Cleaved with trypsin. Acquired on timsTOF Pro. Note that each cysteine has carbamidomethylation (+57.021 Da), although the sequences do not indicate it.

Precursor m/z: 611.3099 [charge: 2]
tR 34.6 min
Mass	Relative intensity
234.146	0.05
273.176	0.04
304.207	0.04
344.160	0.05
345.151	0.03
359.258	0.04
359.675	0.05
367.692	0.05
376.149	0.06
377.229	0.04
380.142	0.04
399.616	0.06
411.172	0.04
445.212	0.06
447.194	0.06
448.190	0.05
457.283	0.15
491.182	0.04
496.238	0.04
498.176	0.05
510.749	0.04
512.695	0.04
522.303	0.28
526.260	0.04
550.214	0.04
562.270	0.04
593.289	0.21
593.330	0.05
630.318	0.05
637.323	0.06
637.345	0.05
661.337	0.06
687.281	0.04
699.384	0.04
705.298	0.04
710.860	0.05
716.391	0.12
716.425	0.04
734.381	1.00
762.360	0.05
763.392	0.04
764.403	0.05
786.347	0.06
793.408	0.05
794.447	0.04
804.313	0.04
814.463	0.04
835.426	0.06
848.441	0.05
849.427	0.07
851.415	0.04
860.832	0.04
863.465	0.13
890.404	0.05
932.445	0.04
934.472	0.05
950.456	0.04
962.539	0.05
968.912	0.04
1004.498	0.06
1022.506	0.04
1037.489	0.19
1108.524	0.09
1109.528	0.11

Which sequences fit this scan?
LASTDPDYAIR, 98%

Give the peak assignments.
367.692  y6²⁺
376.149  internal-PDY
522.303  y4
637.323  y5
734.381  y6
932.445  y8-H2O
950.456  y8
1037.489  y9
1108.524  y10
1109.528  y10+i

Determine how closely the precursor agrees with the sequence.
We calculate m/z 611.3091, so the error is +1.3 ppm.

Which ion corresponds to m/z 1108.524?
That's y10 at m/z 1108.524, in other words the last 10 residues (ASTDPDYAIR), charge 1+.

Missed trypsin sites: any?
No.